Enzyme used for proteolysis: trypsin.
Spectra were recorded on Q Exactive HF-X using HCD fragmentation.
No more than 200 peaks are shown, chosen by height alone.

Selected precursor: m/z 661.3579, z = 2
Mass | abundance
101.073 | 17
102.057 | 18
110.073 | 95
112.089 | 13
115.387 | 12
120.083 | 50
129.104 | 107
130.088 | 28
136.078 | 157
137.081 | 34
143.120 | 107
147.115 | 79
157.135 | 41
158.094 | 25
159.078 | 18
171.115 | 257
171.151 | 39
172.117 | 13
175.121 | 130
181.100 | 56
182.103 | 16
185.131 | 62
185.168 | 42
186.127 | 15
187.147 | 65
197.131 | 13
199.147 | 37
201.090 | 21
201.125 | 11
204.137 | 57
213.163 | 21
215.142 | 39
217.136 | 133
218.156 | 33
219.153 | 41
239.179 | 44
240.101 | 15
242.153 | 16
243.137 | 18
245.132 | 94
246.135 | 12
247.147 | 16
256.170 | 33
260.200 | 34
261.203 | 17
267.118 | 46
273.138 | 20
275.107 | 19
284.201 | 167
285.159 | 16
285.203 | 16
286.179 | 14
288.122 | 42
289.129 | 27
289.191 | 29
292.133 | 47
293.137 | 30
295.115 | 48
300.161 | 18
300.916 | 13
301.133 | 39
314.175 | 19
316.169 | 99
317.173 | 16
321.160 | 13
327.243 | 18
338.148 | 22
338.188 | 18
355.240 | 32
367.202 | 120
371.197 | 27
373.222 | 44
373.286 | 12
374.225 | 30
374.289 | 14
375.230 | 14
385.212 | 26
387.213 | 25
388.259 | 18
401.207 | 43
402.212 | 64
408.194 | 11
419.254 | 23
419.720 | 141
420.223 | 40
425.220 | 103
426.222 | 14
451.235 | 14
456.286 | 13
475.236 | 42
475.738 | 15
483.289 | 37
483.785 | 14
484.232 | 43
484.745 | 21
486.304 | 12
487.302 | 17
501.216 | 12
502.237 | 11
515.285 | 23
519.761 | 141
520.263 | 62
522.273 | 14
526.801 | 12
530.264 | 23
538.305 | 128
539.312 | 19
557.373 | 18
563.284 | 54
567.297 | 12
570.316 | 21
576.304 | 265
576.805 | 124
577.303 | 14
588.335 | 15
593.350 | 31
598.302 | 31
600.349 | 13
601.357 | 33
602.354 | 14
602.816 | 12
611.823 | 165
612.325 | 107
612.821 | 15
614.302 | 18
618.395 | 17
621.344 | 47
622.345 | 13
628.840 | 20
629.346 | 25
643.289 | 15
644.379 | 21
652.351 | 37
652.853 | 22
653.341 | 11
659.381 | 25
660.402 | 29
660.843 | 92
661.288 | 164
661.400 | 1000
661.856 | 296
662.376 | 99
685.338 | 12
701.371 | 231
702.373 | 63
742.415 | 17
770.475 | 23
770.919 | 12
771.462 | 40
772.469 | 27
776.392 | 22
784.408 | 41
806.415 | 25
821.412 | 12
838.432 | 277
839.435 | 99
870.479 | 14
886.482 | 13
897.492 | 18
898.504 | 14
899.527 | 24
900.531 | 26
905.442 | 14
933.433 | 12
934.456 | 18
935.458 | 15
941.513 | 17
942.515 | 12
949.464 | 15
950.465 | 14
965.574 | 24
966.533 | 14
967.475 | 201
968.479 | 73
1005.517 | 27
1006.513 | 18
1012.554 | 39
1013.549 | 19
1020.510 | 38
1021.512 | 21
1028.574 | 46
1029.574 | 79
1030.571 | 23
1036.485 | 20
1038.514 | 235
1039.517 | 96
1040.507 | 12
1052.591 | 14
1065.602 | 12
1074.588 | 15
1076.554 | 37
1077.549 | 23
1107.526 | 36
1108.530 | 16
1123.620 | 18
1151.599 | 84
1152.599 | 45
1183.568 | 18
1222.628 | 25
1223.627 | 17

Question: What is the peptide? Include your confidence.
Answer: VALAEHYISYR (prob. 99%)

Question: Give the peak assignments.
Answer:
y6: 838.432
y9^2: 576.304
b2: 171.115
y8: 1038.514
y5: 701.371
y7: 967.475
b3: 284.201
y10^2: 611.823
Imm-Y: 136.078
y8^2: 519.761
y6^2: 419.720
y1: 175.121
y4: 538.305
y9^2 isotope: 576.805
y10^2 isotope: 612.325
a2: 143.120
y3: 425.220
y6 isotope: 839.435
y8 isotope: 1039.517
Imm-H: 110.073
y9: 1151.599
y7 isotope: 968.479
y5 isotope: 702.373
int AL: 185.131
y8^2 isotope: 520.263
b6: 621.344
y9 isotope: 1152.599
y7-H2O^2: 475.236
int AL-CO: 157.135
b7: 784.408
y6^2 isotope: 420.223
int HY: 301.133
y8-H2O: 1020.510
precursor-H2O^2: 652.351
Imm-Y isotope: 137.081
int ALA: 256.170
b4: 355.240
a6: 593.350
int ALAE: 385.212
y1-NH3: 158.094
y10: 1222.628
precursor-H2O^2 isotope: 652.853
int AEH: 338.148
y8-H2O isotope: 1021.512
int AE: 201.090
int HY-CO: 273.138
y4 isotope: 539.312
int LAE: 314.175
y2: 338.188
a4: 327.243
b8: 897.492
Imm-E: 102.057
y10 isotope: 1223.627
b3 isotope: 285.203
y10^2 2nd isotope: 612.821
y7-H2O^2 isotope: 475.738
y7-H2O: 949.464
y7-H2O isotope: 950.465
y9^2 2nd isotope: 577.303
y3 isotope: 426.222
int LAEH: 451.235
y2-NH3: 321.160
b2 isotope: 172.117
Imm-R-NH3: 112.089
b6 isotope: 622.345
y9-H2O^2: 567.297
int AEHY: 501.216
y6-NH3: 821.412
y10-H2O^2: 602.816
y3-NH3: 408.194
int IS: 201.125

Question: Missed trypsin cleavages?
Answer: None present.

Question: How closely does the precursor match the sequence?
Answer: Referenced to the computed m/z of 661.3486, the error is +14.1 ppm.

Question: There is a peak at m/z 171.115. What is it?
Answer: The m/z 171.115 peak is b2, meaning the first 2 residues (VA), charge 1+.